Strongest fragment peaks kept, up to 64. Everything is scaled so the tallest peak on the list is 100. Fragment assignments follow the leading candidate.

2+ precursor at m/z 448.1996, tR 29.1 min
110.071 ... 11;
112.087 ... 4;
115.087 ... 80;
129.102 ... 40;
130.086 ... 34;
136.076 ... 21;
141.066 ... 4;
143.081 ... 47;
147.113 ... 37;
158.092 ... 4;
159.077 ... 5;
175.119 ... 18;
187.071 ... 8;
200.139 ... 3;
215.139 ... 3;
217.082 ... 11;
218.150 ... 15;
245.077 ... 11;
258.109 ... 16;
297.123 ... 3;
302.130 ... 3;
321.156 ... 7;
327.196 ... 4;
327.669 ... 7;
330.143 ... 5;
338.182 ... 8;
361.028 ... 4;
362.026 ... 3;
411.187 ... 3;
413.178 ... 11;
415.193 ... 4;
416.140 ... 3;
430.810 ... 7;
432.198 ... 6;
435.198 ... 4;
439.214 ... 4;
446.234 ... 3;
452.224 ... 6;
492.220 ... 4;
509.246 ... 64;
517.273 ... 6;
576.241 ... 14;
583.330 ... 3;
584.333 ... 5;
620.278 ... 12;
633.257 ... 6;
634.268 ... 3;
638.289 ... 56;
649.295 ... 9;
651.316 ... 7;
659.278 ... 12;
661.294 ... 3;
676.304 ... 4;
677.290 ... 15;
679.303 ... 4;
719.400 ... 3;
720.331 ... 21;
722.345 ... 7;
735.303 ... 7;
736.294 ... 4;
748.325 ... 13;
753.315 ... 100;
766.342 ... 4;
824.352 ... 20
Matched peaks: 175.119 = y1 +R, 338.182 = y2 +Y, 452.224 = y3 +N, 509.246 = y4 +G, 638.289 = y5 +E, 753.315 = y6 +D, 824.352 = y7 +A, 143.081 = b2 +AA, 258.109 = b3 +D, 158.092 = y1-NH3, 321.156 = y2-NH3, 435.198 = y3-NH3, 492.220 = y4-NH3, 620.278 = y5-H2O, 735.303 = y6-H2O, 736.294 = y6-NH3, 115.087 = a2, 159.077 = int. AD-CO, 187.071 = int. AD, 217.082 = int. DE-CO, 245.077 = int. DE, 416.140 = int. DEGN, 112.087 = imm(R-NH3), 136.076 = imm(Y)
Shortlist:
  AADEGNYR (firm)
Modified residues: none
Formula: C36H54N12O15
Calculated mass: 894.3832 Da
Precursor mass error: +1.7 ppm
Matched intensity: 59%
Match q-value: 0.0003
Protein: Acetate kinase (ackA, A0A857DHN5)
Residues: 290-297
Species: Dehalobacter restrictus
Order not fixed by the main ion series: none

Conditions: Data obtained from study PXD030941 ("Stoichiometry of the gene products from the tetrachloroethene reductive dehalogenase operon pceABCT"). The specimen is from Dehalobacter restrictus. Proteins were proteolysed with trypsin. The spectra come from Orbitrap Exploris 480, and fragmentation was by HCD.